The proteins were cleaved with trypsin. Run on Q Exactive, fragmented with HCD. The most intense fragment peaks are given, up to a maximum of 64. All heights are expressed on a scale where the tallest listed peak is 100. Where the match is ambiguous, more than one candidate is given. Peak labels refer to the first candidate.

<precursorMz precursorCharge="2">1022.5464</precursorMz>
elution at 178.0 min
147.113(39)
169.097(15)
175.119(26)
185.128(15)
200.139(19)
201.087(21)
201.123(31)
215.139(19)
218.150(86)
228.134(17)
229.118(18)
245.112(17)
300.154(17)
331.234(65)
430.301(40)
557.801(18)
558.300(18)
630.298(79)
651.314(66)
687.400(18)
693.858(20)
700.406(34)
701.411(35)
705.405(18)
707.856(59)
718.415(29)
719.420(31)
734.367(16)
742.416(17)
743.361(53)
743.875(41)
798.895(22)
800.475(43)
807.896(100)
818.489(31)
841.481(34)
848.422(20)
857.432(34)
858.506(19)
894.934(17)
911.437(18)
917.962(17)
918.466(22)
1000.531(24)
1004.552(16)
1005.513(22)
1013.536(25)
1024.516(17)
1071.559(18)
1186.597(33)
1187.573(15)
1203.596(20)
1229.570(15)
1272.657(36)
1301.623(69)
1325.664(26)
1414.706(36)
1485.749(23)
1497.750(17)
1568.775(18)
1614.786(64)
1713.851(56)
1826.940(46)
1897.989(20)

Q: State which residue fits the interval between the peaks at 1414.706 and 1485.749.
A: Observed 71.043, residue mass 71.037, matched to alanine (A).

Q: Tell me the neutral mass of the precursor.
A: 2043.078 Da, found by subtracting 1.00728 from the m/z and multiplying the difference by 2.

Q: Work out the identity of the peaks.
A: 147.11 y1 +K, 218.15 y2 +A, 331.23 y3 +I, 430.30 y4 +V, 1203.60 y11, 215.14 b2 +TL, 742.42 b6, 841.48 b7 +V, 1071.56 b9 +TE, 1186.60 b10 +D, 1301.62 b11 +D, 651.31 b11++, 1414.71 b12 +I, 707.86 b12++, 1485.75 b13 +A, 1614.79 b14 +E, 807.90 b14++, 1713.85 b15 +V, 857.43 b15++, 1826.94 b16 +I, 1897.99 b17 +A, 200.14 y2-H2O, 201.12 y2-NH3, 734.37 b13-H2O++, 798.90 b14-H2O++, 848.42 b15-H2O++, 1013.54 precursor-H2O++, 185.13 int IA, 201.09 int AE, 229.12 int EV, 300.15 int DIA

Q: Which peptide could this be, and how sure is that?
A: TLLREEVTEDDIAEVIAK (99%)

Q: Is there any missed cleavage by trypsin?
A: The sequence shows 1: after R4.